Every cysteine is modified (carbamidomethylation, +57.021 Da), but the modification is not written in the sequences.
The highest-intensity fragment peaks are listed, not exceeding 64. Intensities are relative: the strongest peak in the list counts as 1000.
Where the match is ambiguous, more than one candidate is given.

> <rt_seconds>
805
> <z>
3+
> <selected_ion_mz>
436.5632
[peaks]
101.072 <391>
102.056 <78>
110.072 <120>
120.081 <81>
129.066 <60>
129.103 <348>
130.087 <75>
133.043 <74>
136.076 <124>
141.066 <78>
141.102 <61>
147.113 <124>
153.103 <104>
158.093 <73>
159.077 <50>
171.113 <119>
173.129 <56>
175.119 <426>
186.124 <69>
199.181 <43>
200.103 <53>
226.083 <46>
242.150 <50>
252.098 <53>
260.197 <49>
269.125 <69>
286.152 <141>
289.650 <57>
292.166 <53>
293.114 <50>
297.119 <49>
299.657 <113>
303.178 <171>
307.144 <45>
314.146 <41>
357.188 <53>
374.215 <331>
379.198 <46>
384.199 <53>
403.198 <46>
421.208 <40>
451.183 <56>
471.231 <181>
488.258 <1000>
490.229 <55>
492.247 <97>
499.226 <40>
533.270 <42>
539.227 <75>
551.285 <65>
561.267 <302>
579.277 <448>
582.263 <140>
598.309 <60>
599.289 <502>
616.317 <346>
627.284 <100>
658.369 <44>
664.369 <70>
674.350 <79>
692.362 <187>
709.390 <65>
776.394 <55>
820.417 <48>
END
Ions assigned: 101.072: imm. Q | 102.056: imm. E | 136.076: imm. Y | 141.066: internal-AS-H2O | 158.093: y1-NH3+ | 159.077: internal-AS | 175.119: y1+ | 200.103: internal-AQ | 242.150: internal-LQ | 286.152: y2-NH3+ | 292.166: b2+ | 293.114: internal-YE | 303.178: y2+ | 314.146: internal-QNA | 357.188: y3-NH3+ | 374.215: y3+ | 403.198: b3-H2O+ | 421.208: b3+ | 451.183: internal-YEAS | 471.231: y4-NH3+ | 488.258: y4+ | 492.247: b4+ | 551.285: a5+ | 561.267: b5-H2O+ | 579.277: b5+ | 599.289: y5-NH3+ | 616.317: y5+ | 664.369: a6+ | 674.350: b6-H2O+ | 692.362: b6+ | 820.417: b7+
Peptide call: KYEASLQNAQR (confidence 0.99)
Mods: none | Elemental formula: C55H90N18O19 | Mass error: +3.7 ppm | Share of listed intensity explained: 68% | Backbone bonds with an ion: 9 of 10 | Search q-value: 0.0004 | Protein: Major antigen-like (LOC116302485, A0A6P8ILG1) | Neutral mass: 1306.668 Da | Order taken from the database: K1-Y2

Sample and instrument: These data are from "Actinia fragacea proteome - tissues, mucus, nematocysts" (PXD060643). organism=Actinia fragacea. Sample conditions: extract: SDT buffer protein extract, trypsin digest. Digested with trypsin. Setup: Q Exactive HF, HCD.